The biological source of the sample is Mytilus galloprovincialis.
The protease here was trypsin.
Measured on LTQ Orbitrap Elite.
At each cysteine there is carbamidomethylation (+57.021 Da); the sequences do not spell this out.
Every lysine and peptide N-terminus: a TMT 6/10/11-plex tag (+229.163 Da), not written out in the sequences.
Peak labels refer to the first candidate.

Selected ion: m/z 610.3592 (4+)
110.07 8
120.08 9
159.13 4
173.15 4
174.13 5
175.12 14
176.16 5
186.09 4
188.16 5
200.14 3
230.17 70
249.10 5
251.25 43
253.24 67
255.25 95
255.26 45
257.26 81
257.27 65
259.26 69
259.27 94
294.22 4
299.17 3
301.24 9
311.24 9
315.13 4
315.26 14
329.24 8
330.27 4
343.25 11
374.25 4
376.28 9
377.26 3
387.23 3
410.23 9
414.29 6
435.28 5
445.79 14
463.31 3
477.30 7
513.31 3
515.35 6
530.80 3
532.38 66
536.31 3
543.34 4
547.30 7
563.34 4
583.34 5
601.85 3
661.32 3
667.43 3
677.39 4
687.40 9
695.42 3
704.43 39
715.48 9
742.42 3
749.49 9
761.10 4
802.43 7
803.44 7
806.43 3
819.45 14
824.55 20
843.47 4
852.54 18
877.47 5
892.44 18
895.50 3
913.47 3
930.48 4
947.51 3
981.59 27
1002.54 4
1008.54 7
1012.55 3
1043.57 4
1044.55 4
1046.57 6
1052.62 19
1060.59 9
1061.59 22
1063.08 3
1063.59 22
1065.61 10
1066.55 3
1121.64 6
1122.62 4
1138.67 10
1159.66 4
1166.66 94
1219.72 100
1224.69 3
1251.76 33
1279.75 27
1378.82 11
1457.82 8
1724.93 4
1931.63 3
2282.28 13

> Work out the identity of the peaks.
1166.66 (b6) | 230.17 (cleaved tag) | 532.38 (y2) | 704.43 (y4) | 1251.76 (a7) | 1279.75 (b7) | 981.59 (b4) | 824.55 (a3) | 1052.62 (b5) | 852.54 (b3) | 175.12 (y1) | 819.45 (y5) | 1378.82 (b8) | 1138.67 (a6) | 1060.59 (y7) | 687.40 (y4-NH3) | 715.48 (b2) | 410.23 (y5²⁺) | 110.07 (H immonium) | 1457.82 (y11) | 802.43 (y5-NH3) | 515.35 (y2-NH3) | 930.48 (y6-NH3) | 1159.66 (y8) | 315.13 (internal-EAN) | 294.22 (b1²⁺) | 1043.57 (y7-NH3) | 387.23 (y8³⁺) | 947.51 (y6) | 299.17 (internal-ANI) | 530.80 (y7²⁺)

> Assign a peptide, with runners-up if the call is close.
KQHEANIVLQN[Deamidated]GDKR - almost certain

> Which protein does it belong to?
Vitellinogen open beta-sheet domain-containing protein (MGAL_10B011716, A0A8B6HL13), residues 2468 to 2482 (not unique: other genes encoding it, 1).

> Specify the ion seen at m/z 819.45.
The ion at m/z 819.45 is y5, corresponding to the last 5 residues (NGDKR), charge 1+.

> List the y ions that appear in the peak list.
y1, y2, y4, y5, y6, y7, y8 and y11.

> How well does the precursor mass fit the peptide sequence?
The deviation from the calculated m/z of 610.3575 is +2.7 ppm.